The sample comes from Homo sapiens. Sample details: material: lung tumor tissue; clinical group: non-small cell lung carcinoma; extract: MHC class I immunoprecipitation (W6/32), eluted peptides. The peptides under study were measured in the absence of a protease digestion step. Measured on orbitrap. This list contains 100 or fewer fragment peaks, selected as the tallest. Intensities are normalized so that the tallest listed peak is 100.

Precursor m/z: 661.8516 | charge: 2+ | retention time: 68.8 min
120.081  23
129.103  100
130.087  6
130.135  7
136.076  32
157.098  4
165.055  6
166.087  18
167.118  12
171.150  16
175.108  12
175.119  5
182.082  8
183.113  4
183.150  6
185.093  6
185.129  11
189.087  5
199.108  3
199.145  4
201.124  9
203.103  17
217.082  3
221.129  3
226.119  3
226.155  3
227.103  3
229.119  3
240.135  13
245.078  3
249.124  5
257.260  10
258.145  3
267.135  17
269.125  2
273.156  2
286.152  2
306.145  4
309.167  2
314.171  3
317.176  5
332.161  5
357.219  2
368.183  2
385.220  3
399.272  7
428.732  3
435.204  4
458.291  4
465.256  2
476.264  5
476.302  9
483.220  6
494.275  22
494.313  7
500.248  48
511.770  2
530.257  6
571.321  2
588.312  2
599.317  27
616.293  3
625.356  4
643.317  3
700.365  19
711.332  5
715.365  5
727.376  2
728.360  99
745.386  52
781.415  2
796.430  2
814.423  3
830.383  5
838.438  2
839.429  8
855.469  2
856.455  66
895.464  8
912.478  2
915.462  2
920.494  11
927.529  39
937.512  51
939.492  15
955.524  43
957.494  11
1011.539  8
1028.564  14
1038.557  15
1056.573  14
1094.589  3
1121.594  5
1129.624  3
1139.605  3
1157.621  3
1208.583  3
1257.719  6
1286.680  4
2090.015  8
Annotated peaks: y1 at 166.087, y2 at 267.135, y3 at 368.183, b2 at 286.152, b3 at 385.220, b4 at 500.248, b5 at 599.317, b6 at 728.360, b7 at 856.455, b7²⁺ at 428.732, b8 at 955.524, b9 at 1056.573, b10 at 1157.621, y2-H2O at 249.124, b2-NH3 at 269.125, b4-NH3 at 483.220, b6-NH3 at 711.332, b7-H2O at 838.438, b7-NH3 at 839.429, b8-H2O at 937.512, b9-H2O at 1038.557, b10-H2O at 1139.605, a5 at 571.321, a6 at 700.365, a8 at 927.529, a10 at 1129.624, internal TT-CO at 175.108, internal VT-H2O at 183.113, internal TT-H2O at 185.093, internal VT at 201.124, internal TT at 203.103, internal EV at 229.119, internal EK-H2O at 240.135, internal EK at 258.145, internal VDV at 314.171, Imm-F at 120.081
Putative IDs:
1. REVDVEKVTTF | very high
Modifications: none
Formula: C58H95N15O20
Calculated mass: 1321.6878 Da
Share of listed intensity explained: 54%
Backbone bonds with an ion: 9 of 10
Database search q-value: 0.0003
Species: Homo sapiens
Stretches of unproven order: R1-E2